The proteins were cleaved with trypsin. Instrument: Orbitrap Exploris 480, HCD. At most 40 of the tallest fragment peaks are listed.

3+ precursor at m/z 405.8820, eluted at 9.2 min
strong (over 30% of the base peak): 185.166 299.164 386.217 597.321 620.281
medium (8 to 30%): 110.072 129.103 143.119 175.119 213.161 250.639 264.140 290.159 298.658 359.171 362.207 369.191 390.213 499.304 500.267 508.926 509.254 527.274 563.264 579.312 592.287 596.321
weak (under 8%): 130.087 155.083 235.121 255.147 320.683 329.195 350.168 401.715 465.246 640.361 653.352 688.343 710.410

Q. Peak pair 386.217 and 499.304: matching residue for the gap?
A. They sit 113.087 apart, and that matches leucine or isoleucine (L/I) (residue mass 113.084).

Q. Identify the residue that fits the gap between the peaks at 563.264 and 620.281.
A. Subtraction gives 57.017, which matches the residue mass of glycine (G) (57.021).

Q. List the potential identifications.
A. GPVHDGGPLGGPR [secure]

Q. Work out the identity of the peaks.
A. imm(H) 110.072; b2 155.083; y1 175.119; y2-NH3 255.147; y3 329.195; b8-H2O++ 350.168; b8++ 359.171; y4-NH3 369.191; y4 386.217; y5 499.304; b6 563.264; a7 592.287; b7 620.281; y8 710.410

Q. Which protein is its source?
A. Penicillin binding protein transpeptidase domain (DEACI_2550, A0A8S0X5R9), residues 550 to 562.

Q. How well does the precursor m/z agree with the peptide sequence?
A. Compared with the calculated m/z (405.8791), the error amounts to +7.0 ppm.

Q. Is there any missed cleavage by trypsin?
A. Zero.